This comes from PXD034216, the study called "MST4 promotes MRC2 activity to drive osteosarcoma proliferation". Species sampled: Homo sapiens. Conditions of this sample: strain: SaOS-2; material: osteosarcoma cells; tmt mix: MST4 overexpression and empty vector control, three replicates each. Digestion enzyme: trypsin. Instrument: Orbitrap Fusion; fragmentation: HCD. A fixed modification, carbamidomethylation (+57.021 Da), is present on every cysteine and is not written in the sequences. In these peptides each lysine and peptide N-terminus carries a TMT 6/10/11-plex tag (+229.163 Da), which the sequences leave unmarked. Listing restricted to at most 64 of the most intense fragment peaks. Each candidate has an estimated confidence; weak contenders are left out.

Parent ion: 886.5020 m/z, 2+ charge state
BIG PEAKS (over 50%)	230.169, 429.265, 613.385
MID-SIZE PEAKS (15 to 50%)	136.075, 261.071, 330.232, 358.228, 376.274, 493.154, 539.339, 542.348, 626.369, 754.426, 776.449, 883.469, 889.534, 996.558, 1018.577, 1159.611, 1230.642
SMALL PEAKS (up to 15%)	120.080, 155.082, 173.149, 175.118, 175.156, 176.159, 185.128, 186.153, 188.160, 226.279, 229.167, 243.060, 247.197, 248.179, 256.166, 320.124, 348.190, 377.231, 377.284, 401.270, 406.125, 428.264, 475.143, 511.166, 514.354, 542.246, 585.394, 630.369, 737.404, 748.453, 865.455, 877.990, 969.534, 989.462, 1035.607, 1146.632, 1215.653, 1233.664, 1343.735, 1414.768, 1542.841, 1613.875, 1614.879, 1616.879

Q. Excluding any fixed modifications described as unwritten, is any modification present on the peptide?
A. No, there is none to report.

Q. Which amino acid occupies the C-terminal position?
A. Lysine, written K.

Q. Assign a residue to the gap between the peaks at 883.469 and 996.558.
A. Peak-to-peak difference 113.089; matches leucine or isoleucine (L/I), residue mass 113.084.

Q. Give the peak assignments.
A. {"376.274": "y1 +K", "539.339": "y2 +Y", "626.369": "y3 +S", "754.426": "y4 +Q", "883.469": "y5 +E", "996.558": "y6 +L", "1159.611": "y7 +Y", "1230.642": "y8 +A", "1343.735": "y9 +L", "1414.768": "y10 +A", "358.228": "b1 +Q", "429.265": "b2 +A", "542.348": "b3 +L", "613.385": "b4 +A", "776.449": "b5 +Y", "889.534": "b6 +L", "1018.577": "b7 +E", "1146.632": "b8 +Q", "1233.664": "b9 +S", "737.404": "y4-NH3", "865.455": "y5-H2O", "1215.653": "b9-H2O", "330.232": "a1", "401.270": "a2", "514.354": "a3", "585.394": "a4", "748.453": "a5", "877.990": "precursor-NH3++", "185.128": "AL internal", "256.166": "ALA internal", "348.190": "LAY internal", "136.075": "immonium Y", "230.169": "cleaved tag"}

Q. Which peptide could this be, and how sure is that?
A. QALAYLEQSYK
Estimated probability: 0.99

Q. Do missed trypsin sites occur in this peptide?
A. Zero.

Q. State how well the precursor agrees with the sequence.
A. Compared with the calculated m/z (886.5034), the error amounts to -1.5 ppm.